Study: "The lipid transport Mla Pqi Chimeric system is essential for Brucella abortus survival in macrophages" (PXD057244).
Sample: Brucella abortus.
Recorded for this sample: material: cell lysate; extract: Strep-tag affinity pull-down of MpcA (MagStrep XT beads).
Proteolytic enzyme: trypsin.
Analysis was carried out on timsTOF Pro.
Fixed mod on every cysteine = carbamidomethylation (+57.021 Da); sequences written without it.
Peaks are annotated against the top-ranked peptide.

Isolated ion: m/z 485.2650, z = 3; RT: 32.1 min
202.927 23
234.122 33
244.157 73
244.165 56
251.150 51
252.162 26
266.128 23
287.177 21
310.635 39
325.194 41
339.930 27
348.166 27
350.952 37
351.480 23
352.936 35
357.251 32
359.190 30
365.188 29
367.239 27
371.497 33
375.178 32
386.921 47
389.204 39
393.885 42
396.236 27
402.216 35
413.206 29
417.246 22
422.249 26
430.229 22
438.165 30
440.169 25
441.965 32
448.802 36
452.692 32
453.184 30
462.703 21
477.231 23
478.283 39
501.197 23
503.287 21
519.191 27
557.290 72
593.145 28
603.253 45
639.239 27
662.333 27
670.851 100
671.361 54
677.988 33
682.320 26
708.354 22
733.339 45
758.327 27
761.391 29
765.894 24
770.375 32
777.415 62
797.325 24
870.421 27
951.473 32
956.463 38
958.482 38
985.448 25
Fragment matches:
244.165 → y2
357.251 → y3
359.190 → b7-NH3^2
402.216 → b8-H2O^2
478.283 → b4
557.290 → y10^2
662.333 → y12-NH3^2
670.851 → y12^2
777.415 → y7
Potential peptides:
1. INLHQAGSEFLPK (almost certain)
Chemical formula: C66H104N18O19
Mass error: +0.5 ppm
Explained intensity: 21%
Bonds covered: 6 of 12
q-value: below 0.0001
Protein: Hypothetical extradiol ring-cleaving dioxygenase (BruAb2_0233, Q579L3)
Residues: 48-60
Taxon: Brucella abortus
Observed mass: 1452.773 Da
Stretches of unproven order: N2-L3, Q5-A6, G7-F10, P12-K13